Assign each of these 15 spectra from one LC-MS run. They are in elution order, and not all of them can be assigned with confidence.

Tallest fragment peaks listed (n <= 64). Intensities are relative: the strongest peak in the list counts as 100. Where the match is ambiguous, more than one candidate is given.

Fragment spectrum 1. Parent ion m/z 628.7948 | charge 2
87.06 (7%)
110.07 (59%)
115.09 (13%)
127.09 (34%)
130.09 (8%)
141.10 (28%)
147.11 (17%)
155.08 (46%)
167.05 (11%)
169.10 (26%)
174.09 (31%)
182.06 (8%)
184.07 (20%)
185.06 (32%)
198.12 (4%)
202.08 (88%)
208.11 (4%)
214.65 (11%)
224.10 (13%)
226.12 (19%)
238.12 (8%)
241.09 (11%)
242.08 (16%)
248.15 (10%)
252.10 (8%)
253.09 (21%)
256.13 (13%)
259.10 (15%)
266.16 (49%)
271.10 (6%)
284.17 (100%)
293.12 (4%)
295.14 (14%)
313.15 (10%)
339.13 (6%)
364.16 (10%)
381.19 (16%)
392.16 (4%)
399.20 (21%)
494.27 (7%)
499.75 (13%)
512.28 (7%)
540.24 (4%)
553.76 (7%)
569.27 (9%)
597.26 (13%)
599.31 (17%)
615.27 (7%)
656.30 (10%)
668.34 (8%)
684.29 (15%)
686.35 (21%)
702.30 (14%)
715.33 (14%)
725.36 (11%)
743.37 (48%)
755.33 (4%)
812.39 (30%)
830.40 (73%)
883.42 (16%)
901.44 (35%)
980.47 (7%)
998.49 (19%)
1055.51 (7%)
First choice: NSGPASGSSLDHK
Estimated confidence: 0.99
Annotation: 87.06 (a1) | 110.07 (immonium H) | 127.09 (int GP-CO) | 130.09 (y1-NH3) | 141.10 (int PA-CO) | 147.11 (y1) | 155.08 (int GP) | 169.10 (int PA) | 174.09 (a2) | 184.07 (b2-H2O) | 185.06 (b2-NH3) | 202.08 (b2) | 226.12 (int GPA) | 238.12 (int PAS-H2O) | 241.09 (b3-H2O) | 242.08 (b3-NH3) | 253.09 (int DH) | 256.13 (int PAS) | 259.10 (b3) | 266.16 (y2-H2O) | 284.17 (y2) | 313.15 (int SGPA) | 339.13 (b4-NH3) | 381.19 (y3-H2O) | 399.20 (y3) | 494.27 (y4-H2O) | 499.75 (y10++) | 512.28 (y4) | 599.31 (y5) | 668.34 (y6-H2O) | 686.35 (y6) | 725.36 (y7-H2O) | 743.37 (y7) | 812.39 (y8-H2O) | 830.40 (y8) | 883.42 (y9-H2O) | 901.44 (y9) | 980.47 (y10-H2O) | 998.49 (y10) | 1055.51 (y11)

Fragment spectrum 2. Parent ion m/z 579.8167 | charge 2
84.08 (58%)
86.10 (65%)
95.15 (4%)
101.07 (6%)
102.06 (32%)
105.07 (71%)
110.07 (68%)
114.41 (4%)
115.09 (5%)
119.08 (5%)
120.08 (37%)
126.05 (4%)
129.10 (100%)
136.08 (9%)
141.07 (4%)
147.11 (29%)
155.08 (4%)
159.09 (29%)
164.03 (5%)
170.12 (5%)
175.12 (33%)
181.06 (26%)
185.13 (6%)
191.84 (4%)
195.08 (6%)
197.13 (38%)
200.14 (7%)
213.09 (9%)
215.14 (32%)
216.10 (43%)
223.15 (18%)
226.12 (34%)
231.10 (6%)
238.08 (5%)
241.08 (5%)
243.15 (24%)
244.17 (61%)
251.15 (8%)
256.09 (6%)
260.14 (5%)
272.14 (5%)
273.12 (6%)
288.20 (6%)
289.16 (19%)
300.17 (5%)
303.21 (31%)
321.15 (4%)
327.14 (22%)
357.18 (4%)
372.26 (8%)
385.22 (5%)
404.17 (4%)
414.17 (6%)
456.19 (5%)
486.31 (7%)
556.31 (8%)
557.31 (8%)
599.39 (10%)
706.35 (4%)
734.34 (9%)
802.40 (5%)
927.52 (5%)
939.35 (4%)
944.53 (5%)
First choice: SQGTWLNKPK
Estimated confidence: 0.99
Annotation: 84.08 (immonium K-NH3) | 86.10 (immonium L/I) | 101.07 (immonium Q) | 129.10 (y1-H2O) | 147.11 (y1) | 159.09 (immonium W) | 216.10 (b2) | 244.17 (y2) | 256.09 (b3-NH3) | 273.12 (b3) | 372.26 (y3) | 486.31 (y4) | 599.39 (y5)

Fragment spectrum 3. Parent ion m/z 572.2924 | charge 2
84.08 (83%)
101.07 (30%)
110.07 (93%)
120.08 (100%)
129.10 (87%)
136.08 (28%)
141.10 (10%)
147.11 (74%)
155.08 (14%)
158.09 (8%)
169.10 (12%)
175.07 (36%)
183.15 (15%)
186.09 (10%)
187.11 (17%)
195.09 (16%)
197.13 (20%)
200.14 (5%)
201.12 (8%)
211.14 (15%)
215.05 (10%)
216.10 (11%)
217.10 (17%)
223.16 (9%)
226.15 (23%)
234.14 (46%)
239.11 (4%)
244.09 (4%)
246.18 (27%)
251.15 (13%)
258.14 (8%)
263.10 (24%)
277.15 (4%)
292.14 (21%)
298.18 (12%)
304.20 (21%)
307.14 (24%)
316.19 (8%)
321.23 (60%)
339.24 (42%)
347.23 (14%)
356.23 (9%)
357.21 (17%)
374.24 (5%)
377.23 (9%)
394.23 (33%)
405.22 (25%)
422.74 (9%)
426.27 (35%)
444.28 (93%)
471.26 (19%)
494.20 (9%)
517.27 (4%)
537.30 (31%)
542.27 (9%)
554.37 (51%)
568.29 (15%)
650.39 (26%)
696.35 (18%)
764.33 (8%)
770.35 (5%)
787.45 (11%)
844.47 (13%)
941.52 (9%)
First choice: DSPGHLYQVK
Estimated confidence: 0.99
Annotation: 84.08 (immonium K-NH3) | 101.07 (immonium Q) | 110.07 (immonium H) | 129.10 (y1-H2O) | 136.08 (immonium Y) | 147.11 (y1) | 175.07 (a2) | 246.18 (y2) | 292.14 (int PGH) | 356.23 (y3-H2O) | 357.21 (y3-NH3) | 374.24 (y3) | 394.23 (y6++) | 405.22 (int PGHL) | 422.74 (y7++) | 471.26 (y8++) | 494.20 (b5) | 537.30 (y4) | 542.27 (int HLYQ) | 568.29 (int PGHLY) | 650.39 (y5) | 696.35 (int PGHLYQ) | 770.35 (b7) | 787.45 (y6) | 844.47 (y7) | 941.52 (y8)

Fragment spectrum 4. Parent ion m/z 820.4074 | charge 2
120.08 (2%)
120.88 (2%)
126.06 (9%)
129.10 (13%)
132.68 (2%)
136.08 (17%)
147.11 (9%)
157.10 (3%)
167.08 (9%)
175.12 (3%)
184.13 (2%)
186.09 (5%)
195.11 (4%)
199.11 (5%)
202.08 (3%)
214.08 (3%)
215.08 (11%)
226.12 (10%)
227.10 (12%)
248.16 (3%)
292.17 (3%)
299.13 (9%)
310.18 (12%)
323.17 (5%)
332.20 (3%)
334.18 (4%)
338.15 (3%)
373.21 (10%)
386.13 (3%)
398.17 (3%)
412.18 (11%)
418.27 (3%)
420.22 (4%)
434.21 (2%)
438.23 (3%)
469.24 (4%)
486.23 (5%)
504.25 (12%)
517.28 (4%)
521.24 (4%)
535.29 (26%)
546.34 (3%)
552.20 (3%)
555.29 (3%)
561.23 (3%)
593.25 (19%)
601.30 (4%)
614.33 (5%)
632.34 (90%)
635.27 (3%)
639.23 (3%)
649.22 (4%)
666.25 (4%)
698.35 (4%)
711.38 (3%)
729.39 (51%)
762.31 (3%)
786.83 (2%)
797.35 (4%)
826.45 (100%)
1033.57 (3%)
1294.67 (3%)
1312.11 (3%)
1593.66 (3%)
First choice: SGSNGPSNLPPPPQYK
Estimated confidence: 0.99
Annotation: 129.10 (y1-H2O) | 136.08 (immonium Y) | 147.11 (y1) | 195.11 (int PP) | 202.08 (int SN) | 214.08 (b3-H2O) | 226.12 (int PQ) | 292.17 (y2-H2O) | 299.13 (int PSN) | 310.18 (y2) | 323.17 (int PPQ) | 386.13 (b5-NH3) | 420.22 (y3-H2O) | 438.23 (y3) | 486.23 (int PPQY) | 517.28 (y4-H2O) | 535.29 (y4) | 632.34 (y5) | 729.39 (y6) | 797.35 (b9-NH3) | 826.45 (y7) | 1294.67 (y12)

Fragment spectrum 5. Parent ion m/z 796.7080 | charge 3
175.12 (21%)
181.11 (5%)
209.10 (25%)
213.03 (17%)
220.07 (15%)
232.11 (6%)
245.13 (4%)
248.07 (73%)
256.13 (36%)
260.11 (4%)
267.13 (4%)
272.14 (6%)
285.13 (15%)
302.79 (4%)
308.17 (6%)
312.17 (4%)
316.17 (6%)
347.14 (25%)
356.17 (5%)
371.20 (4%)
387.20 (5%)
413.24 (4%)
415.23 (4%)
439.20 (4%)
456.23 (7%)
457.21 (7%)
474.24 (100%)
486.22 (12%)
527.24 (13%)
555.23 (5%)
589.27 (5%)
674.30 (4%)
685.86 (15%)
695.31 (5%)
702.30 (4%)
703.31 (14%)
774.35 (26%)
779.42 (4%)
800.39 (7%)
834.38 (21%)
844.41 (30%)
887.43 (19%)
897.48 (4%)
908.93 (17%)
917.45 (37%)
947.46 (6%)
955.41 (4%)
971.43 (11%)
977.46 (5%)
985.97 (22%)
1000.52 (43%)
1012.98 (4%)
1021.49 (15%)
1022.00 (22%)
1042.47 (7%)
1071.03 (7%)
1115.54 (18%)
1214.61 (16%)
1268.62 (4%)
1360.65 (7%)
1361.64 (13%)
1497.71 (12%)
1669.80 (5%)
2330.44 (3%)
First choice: SC[Carbamidomethyl]VAHFSNDRVDIIANDQGNR
Estimated confidence: 0.99
Annotation: 175.12 (y1) | 181.11 (int AH-CO) | 209.10 (int AH) | 220.07 (a2) | 232.11 (int C[Carbamidomethyl]V-CO) | 248.07 (b2) | 260.11 (int C[Carbamidomethyl]V) | 272.14 (y2-NH3) | 285.13 (int HF) | 308.17 (int VAH) | 347.14 (b3) | 356.17 (int AHF) | 371.20 (int DRV) | 413.24 (int DIIA) | 456.23 (y4-H2O) | 457.21 (y4-NH3) | 474.24 (y4) | 527.24 (a5) | 555.23 (b5) | 589.27 (y5) | 674.30 (a6) | 685.86 (y12++) | 702.30 (b6) | 703.31 (y6) | 774.35 (y7) | 800.39 (y14++) | 887.43 (y8) | 908.93 (y16-NH3++) | 917.45 (y16++) | 977.46 (y17-NH3++) | 985.97 (y17++) | 1000.52 (y9) | 1021.49 (y18++) | 1022.00 (y18++ isotope) | 1071.03 (y19++) | 1115.54 (y10) | 1214.61 (y11) | 1669.80 (y15-NH3)

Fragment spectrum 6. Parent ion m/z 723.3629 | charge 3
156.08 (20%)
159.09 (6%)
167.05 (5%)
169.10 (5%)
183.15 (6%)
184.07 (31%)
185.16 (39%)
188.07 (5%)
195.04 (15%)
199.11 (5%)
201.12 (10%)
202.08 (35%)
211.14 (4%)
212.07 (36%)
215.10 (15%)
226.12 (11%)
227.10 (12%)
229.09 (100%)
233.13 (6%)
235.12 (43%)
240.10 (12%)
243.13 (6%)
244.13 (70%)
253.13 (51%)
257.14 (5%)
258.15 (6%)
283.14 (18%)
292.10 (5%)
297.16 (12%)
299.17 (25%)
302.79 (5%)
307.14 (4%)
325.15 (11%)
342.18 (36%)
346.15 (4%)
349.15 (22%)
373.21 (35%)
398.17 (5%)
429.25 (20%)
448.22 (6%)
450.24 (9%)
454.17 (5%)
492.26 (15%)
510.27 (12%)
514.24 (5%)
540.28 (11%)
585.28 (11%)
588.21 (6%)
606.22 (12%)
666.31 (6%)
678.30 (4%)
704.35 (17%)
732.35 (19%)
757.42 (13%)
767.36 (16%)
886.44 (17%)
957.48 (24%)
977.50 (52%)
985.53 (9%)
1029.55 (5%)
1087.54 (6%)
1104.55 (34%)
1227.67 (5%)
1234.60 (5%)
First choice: VDIPNADSENKDITVQGPQK
Estimated confidence: 0.80
Annotation: 215.10 (b2) | 258.15 (y2-NH3) | 429.25 (y4) | 540.28 (y5-NH3) | 757.42 (y7) | 977.50 (y18++) | 985.53 (y9) | 1227.67 (y11)

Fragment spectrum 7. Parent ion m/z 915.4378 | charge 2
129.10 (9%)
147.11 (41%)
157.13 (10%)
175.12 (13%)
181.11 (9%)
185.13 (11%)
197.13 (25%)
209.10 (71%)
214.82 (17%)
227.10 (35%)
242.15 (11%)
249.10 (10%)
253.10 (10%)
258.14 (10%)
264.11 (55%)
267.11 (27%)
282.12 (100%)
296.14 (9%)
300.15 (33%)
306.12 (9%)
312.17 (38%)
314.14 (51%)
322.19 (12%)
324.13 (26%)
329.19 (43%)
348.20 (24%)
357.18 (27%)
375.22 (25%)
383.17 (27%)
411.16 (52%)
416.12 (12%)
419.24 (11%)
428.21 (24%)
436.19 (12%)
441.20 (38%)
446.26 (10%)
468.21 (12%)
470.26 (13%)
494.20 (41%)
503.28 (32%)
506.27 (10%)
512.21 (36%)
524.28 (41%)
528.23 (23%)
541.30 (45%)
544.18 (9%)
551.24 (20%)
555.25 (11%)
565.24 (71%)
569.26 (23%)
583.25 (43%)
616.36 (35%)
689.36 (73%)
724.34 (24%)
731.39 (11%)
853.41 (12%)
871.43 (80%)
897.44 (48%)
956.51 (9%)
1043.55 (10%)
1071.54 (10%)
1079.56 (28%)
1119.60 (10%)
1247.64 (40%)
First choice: SGHETAPVSPVEDPLHAS
Estimated confidence: 0.90
Annotation: 264.11 (b3-H2O) | 282.12 (b3) | 296.14 (y3-H2O) | 306.12 (int GHE-H2O) | 314.14 (y3) | 322.19 (int LHA) | 324.13 (int GHE) | 348.20 (int PLH) | 383.17 (a4) | 411.16 (b4) | 419.24 (int PLHA) | 441.20 (int PVED) | 494.20 (b5-H2O) | 506.27 (y5-H2O) | 512.21 (b5) | 524.28 (y5) | 555.25 (a6) | 565.24 (b6-H2O) | 583.25 (b6) | 1247.64 (y12)

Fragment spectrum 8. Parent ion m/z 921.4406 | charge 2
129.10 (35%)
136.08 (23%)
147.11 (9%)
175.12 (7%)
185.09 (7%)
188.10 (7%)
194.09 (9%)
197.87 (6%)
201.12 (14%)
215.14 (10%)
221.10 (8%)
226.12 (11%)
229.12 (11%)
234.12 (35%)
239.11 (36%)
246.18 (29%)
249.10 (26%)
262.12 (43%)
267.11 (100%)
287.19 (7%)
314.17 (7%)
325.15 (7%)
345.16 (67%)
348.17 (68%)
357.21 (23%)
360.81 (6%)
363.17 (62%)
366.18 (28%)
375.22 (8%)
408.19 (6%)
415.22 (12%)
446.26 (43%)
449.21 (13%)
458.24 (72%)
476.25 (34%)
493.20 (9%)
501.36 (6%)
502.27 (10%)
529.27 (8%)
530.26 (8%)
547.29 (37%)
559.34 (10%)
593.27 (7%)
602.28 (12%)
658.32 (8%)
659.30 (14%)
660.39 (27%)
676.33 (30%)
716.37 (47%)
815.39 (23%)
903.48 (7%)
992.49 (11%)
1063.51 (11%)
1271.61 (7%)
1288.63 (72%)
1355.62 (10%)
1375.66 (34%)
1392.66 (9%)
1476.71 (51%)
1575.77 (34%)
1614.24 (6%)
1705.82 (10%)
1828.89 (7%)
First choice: HEVTSPQAFEGLENAGR
Estimated confidence: 0.99
Annotation: 175.12 (y1) | 239.11 (a2) | 249.10 (b2-H2O) | 267.11 (b2) | 348.17 (b3-H2O) | 366.18 (b3) | 449.21 (b4-H2O) | 716.37 (y7) | 992.49 (y9) | 1063.51 (y10) | 1271.61 (y12-NH3) | 1288.63 (y12) | 1375.66 (y13) | 1476.71 (y14) | 1575.77 (y15)

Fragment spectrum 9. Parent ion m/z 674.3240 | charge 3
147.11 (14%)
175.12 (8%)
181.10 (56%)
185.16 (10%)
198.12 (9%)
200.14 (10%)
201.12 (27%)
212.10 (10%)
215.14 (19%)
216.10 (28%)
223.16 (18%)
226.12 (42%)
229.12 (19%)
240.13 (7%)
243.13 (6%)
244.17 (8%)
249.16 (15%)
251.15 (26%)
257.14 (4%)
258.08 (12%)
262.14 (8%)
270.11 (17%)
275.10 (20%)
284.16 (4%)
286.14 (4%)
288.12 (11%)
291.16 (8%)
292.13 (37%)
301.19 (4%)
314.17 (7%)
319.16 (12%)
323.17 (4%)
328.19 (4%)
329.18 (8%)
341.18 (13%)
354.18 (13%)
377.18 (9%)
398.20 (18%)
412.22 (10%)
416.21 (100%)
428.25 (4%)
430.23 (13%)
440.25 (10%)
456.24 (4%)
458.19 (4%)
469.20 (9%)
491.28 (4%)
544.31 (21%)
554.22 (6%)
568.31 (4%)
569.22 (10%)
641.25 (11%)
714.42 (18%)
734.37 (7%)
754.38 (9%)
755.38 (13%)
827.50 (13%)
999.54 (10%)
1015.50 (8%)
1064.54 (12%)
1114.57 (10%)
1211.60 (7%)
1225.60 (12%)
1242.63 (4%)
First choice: YQFDPQQDGDLGLKPGDK
Estimated confidence: 0.99
Annotation: 147.11 (y1) | 262.14 (y2) | 270.11 (int PGD) | 275.10 (b2-NH3) | 286.14 (int GDL) | 292.13 (b2) | 319.16 (y3) | 354.18 (int PQQ) | 398.20 (y4-H2O) | 416.21 (y4) | 469.20 (int DPQQ) | 544.31 (y5) | 554.22 (b4) | 641.25 (int PQQDGD) | 714.42 (y7) | 734.37 (y14++) | 827.50 (y8) | 999.54 (y10) | 1114.57 (y11) | 1225.60 (y12-NH3) | 1242.63 (y12)

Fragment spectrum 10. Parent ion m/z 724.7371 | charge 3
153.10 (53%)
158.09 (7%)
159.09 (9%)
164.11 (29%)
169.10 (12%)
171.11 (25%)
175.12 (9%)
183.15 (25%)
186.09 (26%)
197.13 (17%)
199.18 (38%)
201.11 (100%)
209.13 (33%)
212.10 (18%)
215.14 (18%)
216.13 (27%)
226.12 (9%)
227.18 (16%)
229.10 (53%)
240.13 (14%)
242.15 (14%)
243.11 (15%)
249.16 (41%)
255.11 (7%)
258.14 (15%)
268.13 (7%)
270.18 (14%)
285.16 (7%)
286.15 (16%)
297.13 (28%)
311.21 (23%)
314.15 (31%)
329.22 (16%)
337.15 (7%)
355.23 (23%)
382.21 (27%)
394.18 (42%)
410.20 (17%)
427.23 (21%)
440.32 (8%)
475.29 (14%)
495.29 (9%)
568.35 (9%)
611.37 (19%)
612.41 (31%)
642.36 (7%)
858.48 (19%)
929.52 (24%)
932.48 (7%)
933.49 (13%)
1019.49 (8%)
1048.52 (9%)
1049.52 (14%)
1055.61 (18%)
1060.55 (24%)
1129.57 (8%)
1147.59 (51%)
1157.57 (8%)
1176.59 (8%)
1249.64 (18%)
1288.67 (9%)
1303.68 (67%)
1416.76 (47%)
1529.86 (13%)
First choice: SKLGANAILGVSMAAARAAAAEK selected as M+1
Estimated confidence: 0.90
Annotation: 201.11 (y4-NH3++) | 216.13 (b2) | 242.15 (int LGA) | 243.11 (int GAN) | 258.14 (y2-H2O) | 270.18 (int LGV) | 285.16 (int AAAA) | 311.21 (b3-H2O) | 314.15 (int GANA) | 329.22 (b3) | 355.23 (int AILG) | 642.36 (b7) | 858.48 (y9) | 929.52 (y10) | 1060.55 (y11) | 1129.57 (y12-H2O) | 1147.59 (y12) | 1303.68 (y14) | 1416.76 (y15)

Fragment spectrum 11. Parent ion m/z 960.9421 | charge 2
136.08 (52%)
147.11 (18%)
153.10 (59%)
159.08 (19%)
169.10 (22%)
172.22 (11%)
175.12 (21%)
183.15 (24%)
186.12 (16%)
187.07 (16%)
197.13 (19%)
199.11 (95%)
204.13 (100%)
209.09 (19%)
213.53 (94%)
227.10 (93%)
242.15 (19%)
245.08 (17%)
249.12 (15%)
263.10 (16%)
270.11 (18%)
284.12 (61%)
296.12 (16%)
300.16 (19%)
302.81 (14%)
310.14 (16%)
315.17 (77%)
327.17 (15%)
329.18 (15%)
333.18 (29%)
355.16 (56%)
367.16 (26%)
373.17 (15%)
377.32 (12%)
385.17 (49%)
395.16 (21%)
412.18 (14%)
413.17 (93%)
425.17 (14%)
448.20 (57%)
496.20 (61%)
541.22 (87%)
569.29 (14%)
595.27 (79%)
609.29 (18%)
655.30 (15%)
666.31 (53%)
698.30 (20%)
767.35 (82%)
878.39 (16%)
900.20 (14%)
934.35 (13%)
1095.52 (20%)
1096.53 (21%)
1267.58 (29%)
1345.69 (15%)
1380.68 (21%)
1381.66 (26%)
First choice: [Carbamidomethyl]-APEGELGDSLQTAFDEGK
Estimated confidence: 0.55
Competing matches: APE[Carbamidomethyl]GELGDSLQTAFDEGK - 0.20
The peaks do not settle the modification site.
Annotation (first sequence): 147.11 (y1) | 186.12 (y2-H2O) | 204.13 (y2) | 284.12 (int PEG) | 300.16 (int GEL) | 315.17 (y3-H2O) | 327.17 (a3) | 329.18 (int SLQ) | 333.18 (y3) | 355.16 (b3) | 373.17 (int LGDS) | 412.18 (b4) | 413.17 (int PEGE) | 448.20 (y4) | 541.22 (b5) | 595.27 (y5) | 666.31 (y6) | 767.35 (y7) | 878.39 (y8-NH3) | 1095.52 (y10) | 1096.53 (y10 isotope) | 1267.58 (y12) | 1380.68 (y13)

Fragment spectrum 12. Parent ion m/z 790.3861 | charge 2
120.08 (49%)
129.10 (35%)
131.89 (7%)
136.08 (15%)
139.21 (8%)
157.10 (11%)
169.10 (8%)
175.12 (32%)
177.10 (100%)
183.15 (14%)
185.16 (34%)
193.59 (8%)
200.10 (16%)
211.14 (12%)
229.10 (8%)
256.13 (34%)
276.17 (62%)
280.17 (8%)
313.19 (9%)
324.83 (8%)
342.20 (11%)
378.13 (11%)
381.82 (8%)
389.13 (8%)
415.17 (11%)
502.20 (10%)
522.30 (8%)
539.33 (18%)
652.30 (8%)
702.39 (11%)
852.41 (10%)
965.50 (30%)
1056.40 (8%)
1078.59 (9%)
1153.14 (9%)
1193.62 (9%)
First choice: SPAMDILISSNFER
Estimated confidence: 0.90
Annotation: 120.08 (immonium F) | 157.10 (a2) | 175.12 (y1) | 256.13 (b3) | 342.20 (int DIL) | 415.17 (int PAMD) | 502.20 (b5) | 652.30 (y5) | 852.41 (y7) | 965.50 (y8) | 1078.59 (y9) | 1193.62 (y10)

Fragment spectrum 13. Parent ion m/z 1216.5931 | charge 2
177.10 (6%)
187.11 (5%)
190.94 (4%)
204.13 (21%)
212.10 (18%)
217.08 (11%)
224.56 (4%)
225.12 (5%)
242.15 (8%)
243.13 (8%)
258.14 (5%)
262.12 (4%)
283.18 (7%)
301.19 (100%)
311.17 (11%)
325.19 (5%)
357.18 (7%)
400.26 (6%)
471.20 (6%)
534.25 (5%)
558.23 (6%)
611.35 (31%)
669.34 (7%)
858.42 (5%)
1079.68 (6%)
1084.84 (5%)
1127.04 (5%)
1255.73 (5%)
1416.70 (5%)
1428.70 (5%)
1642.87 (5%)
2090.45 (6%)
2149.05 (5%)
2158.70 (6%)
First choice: IQDSEFNGITELNLSC[Carbamidomethyl]PNVPGK
Estimated confidence: 0.90
Annotation: 187.11 (y2-NH3) | 204.13 (y2) | 212.10 (int PN) | 217.08 (int SE) | 225.12 (b2-NH3) | 242.15 (b2) | 243.13 (int EL) | 262.12 (int FN) | 283.18 (y3-H2O) | 301.19 (y3) | 311.17 (int PNV) | 357.18 (b3) | 400.26 (y4) | 471.20 (int C[Carbamidomethyl]PNV) | 611.35 (y6) | 858.42 (y8) | 1428.70 (y13)

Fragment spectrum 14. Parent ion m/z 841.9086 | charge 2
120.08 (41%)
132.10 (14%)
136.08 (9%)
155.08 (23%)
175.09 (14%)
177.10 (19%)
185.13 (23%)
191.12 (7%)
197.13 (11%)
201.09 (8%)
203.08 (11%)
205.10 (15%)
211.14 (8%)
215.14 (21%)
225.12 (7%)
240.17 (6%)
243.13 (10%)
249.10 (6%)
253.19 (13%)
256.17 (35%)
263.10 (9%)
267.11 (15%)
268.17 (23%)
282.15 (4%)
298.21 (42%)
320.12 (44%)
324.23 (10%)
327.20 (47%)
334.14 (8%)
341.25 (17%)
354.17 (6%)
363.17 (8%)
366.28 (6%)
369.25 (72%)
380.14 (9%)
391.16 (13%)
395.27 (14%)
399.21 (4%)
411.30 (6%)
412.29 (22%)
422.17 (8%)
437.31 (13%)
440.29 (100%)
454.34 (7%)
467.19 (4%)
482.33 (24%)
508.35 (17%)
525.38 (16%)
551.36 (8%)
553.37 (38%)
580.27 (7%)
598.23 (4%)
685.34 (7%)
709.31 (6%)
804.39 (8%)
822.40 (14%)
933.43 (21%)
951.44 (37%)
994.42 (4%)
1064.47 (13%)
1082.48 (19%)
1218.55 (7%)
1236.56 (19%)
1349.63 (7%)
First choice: EIELAEHEMPGLMAI
Estimated confidence: 0.99
Annotation: 132.10 (y1) | 185.13 (y2-H2O) | 215.14 (a2) | 225.12 (b2-H2O) | 243.13 (b2) | 354.17 (b3-H2O) | 685.34 (b6) | 804.39 (b7-H2O) | 822.40 (b7) | 933.43 (b8-H2O) | 951.44 (b8) | 1064.47 (b9-H2O) | 1082.48 (b9) | 1218.55 (b11-H2O) | 1236.56 (b11) | 1349.63 (b12)

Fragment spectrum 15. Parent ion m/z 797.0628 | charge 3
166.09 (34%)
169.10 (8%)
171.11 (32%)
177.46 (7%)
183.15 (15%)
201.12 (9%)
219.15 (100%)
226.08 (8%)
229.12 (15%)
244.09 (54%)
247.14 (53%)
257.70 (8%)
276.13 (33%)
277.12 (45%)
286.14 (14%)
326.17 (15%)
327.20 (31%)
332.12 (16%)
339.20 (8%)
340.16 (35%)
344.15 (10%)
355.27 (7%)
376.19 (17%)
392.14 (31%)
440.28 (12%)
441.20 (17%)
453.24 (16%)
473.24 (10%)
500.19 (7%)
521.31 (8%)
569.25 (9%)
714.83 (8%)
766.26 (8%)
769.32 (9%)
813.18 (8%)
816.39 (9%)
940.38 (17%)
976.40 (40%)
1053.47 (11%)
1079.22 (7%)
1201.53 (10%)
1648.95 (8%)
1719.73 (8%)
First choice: FVEPIDDC[Carbamidomethyl]PAGNIIGLVGIDQF
Estimated confidence: 0.90
Annotation: 166.09 (y1) | 169.10 (int PA) | 171.11 (int IG) | 201.12 (int VE-CO) | 219.15 (a2) | 229.12 (int VE) | 244.09 (int DQ) | 247.14 (b2) | 276.13 (y2-H2O) | 277.12 (y2-NH3) | 286.14 (int GID) | 326.17 (int VEP) | 327.20 (int GLVG) | 340.16 (int PAGN) | 344.15 (int IDD) | 376.19 (b3) | 392.14 (y3-NH3) | 441.20 (int PIDD) | 453.24 (int PAGNI) | 473.24 (b4) | 816.39 (b7) | 976.40 (b8) | 1201.53 (b11)

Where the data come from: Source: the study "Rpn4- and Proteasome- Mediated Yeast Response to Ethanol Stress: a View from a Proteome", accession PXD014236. Derived from Saccharomyces cerevisiae. Cells lysed by sonication in ProteaseMAX, reduced, alkylated, trypsin digested, desalted on Oasis HLB. Nano LC C18 (120 min gradient) on Q Exactive HF, DDA top 15. Sample conditions: medium: YPD. The protease used was trypsin. For these measurements the instrument was Q Exactive HF.